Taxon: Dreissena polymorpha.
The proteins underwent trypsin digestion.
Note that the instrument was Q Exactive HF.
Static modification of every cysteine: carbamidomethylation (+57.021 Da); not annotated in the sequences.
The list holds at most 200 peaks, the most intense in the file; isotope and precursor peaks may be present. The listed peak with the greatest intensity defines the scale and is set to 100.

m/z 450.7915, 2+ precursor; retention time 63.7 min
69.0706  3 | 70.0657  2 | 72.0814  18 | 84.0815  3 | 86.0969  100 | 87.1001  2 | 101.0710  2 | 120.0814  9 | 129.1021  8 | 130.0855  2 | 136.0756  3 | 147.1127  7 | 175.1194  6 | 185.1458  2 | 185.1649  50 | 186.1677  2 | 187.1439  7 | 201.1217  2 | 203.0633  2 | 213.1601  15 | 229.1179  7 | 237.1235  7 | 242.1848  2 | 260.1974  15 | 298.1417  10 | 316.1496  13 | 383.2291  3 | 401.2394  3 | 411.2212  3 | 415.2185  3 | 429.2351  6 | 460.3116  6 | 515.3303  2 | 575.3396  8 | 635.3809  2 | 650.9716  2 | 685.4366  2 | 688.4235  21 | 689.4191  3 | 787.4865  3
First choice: IVIDSILK
Estimated confidence: 98%
Other contenders: nothing close
Mods: none
Share of listed intensity explained: 83%
Cleavages seen: 6 of 7
Measured neutral mass: 899.568 Da
Stretches of unproven order: S5-I6
Interpreted peaks: 72.08 Imm-V, 84.08 Imm-K-NH3, 86.10 Imm-L/I, 87.10 Imm-L/I 13C, 129.10 y1-H2O, 130.09 y1-NH3, 147.11 y1, 185.16 a2, 186.17 a2 13C, 201.12 internal-SI, 213.16 b2, 229.12 internal-ID, 242.18 y2-H2O, 260.20 y2, 298.14 internal-IDS-H2O, 316.15 internal-IDS, 415.22 internal-VIDS, 429.24 internal-IDSI, 460.31 y4, 575.34 y5, 688.42 y6, 787.49 y7